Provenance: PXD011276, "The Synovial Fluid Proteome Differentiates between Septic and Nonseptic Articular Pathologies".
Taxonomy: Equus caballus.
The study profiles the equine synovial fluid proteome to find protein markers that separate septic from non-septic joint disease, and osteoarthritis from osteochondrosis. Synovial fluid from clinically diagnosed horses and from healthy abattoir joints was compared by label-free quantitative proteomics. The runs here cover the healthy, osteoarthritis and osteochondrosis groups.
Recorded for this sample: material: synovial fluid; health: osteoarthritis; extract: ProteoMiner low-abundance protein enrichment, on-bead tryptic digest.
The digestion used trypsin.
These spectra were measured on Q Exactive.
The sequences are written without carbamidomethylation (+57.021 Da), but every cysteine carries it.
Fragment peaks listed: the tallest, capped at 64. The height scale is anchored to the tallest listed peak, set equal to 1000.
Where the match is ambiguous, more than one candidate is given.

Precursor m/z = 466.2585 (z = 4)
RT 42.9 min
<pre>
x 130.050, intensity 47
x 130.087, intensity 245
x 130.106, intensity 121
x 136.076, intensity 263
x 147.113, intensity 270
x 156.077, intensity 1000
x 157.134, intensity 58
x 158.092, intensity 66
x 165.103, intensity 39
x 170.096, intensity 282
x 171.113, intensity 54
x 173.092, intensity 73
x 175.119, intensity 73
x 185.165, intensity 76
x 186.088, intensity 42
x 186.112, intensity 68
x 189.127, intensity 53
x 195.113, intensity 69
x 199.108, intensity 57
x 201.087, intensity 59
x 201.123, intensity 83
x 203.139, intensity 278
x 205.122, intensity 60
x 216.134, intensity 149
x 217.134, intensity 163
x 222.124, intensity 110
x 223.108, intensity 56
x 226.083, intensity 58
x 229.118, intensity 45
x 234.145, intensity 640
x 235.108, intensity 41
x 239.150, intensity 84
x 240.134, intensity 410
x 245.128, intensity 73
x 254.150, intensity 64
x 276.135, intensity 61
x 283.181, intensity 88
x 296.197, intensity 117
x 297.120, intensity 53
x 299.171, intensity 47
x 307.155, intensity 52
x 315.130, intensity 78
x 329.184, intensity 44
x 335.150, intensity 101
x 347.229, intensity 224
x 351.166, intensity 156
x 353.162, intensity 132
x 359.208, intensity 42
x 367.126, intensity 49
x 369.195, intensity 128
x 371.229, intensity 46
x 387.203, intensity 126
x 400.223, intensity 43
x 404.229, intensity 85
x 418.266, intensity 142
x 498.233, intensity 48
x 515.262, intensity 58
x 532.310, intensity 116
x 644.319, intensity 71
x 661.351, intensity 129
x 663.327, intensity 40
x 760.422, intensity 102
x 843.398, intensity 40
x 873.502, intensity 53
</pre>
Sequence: QKFQEAEKLVENALSK, probability 99%
Calculated monoisotopic mass: 1860.9945 Da
Intensity explained: 42%
Backbone bonds with an ion: 9 of 15
Observed mass: 1861.005 Da
Interpreted peaks: y1-NH3 (130.087), y1 (147.113), y4-NH3(2+) (201.123), y2-H2O (216.134), y2 (234.145), b2-H2O (239.150), b2-NH3 (240.134), int. ENA-H2O (297.120), int. NAL (299.171), int. ENA (315.130), int. AEK (329.184), y3 (347.229), int. EKL (371.229), b3-NH3 (387.203), b3 (404.229), y4 (418.266), b4-NH3 (515.262), y5 (532.310), y6-NH3 (644.319), y6 (661.351), y7 (760.422), b7-H2O (843.398), y8 (873.502)